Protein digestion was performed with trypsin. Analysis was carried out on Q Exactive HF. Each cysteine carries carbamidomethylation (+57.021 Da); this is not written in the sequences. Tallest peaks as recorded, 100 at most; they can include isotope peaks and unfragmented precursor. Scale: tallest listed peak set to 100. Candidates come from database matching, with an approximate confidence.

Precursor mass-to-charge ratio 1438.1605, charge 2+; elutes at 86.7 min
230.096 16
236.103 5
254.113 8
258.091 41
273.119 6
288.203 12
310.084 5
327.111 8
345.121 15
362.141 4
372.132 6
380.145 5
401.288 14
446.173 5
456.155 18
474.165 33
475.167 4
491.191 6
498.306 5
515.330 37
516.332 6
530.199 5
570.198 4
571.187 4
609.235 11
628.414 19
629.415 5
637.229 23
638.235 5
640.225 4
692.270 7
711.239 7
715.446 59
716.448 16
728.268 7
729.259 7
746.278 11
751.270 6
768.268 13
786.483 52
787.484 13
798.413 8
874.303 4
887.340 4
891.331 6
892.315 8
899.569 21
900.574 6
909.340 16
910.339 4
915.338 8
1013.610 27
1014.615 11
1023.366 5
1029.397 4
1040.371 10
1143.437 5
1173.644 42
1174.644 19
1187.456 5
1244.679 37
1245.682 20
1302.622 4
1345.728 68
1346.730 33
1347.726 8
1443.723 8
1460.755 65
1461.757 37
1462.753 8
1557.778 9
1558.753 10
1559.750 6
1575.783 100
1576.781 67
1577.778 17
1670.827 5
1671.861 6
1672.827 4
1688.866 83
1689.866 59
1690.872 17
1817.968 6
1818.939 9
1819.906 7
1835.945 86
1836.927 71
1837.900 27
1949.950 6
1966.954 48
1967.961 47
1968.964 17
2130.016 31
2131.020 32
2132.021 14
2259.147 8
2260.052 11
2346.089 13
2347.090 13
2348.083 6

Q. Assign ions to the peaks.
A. 288.203 y2, 401.288 y3, 515.330 y4, 628.414 y5, 715.446 y6, 786.483 y7, 899.569 y8, 1013.610 y9, 1173.644 y10, 1244.679 y11, 1345.728 y12, 1460.755 y13, 1575.783 y14, 1688.866 y15, 1835.945 y16, 1966.954 y17, 2130.016 y18, 2346.089 y20, 273.119 b3, 530.199 b5, 746.278 b7, 909.340 b8, 1040.371 b9, 1187.456 b10, 498.306 y4-NH3, 1443.723 y13-NH3, 1557.778 y14-H2O, 1558.753 y14-NH3, 1949.950 y17-NH3, 728.268 b7-H2O, 891.331 b8-H2O, 892.315 b8-NH3, 230.096 internal-PC-CO, 258.091 internal-PC, 327.111 internal-PCS-H2O, 345.121 internal-PCS, 372.132 internal-NPC, 380.145 internal-SEY, 474.165 internal-PCSE, 637.229 internal-PCSEY, 768.268 internal-PCSEYM, 475.167 internal-PCSE+i, 516.332 y4+i, 629.415 y5+i, 638.235 internal-PCSEY+i, 716.448 y6+i, 787.484 y7+i, 900.574 y8+i, 910.339 b8+i, 1014.615 y9+i, 1174.644 y10+i, 1245.682 y11+i, 1346.730 y12+i, 1347.726 y12+2i, 1461.757 y13+i, 1462.753 y13+2i, 1559.750 y14-NH3+i, 1576.781 y14+i, 1577.778 y14+2i, 1689.866 y15+i, 1690.872 y15+2i, 1967.961 y17+i, 1968.964 y17+2i, 2131.020 y18+i, 2132.021 y18+2i, 2347.090 y20+i, 2348.083 y20+2i

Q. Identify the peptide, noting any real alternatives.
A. ASNPCSEYMFLDDTACNLASLNLLR
Reliability: 99%
Lower-ranked matches: n/a

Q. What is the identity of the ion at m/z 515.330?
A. What appears at m/z 515.330 is y4, namely the last 4 residues (NLLR), charge 1+.

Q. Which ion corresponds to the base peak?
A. The ion y14 accounts for m/z 1575.783: the last 14 residues (DDTACNLASLNLLR), charge 1+.

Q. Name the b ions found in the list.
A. b3, b5, b7, b8, b9 and b10.

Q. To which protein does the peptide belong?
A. Vitamin B12-dependent ribonucleotide reductase (SAMN04488557_1937, A0A1I7NFM8, Hyphomicrobium facile), residues 472 to 496 (not unique: other genes encoding it, 1).